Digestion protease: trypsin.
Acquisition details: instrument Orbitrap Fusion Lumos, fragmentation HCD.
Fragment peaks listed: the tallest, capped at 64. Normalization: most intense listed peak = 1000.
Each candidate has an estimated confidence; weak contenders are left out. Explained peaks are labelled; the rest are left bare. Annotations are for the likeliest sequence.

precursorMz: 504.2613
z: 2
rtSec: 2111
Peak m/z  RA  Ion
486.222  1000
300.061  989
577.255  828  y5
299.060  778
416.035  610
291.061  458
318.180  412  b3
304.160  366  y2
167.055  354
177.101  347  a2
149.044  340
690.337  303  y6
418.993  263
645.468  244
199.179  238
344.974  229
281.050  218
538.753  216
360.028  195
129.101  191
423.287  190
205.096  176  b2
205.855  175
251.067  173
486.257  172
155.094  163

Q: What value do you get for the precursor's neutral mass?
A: 1006.508 Da. Working: subtract the proton mass 1.00728 from the m/z, then multiply by 2.

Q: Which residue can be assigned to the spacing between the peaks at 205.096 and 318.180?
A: gap=113.084; residue=leucine or isoleucine (L/I); residue mass=113.084

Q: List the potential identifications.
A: GFLITGDER 99%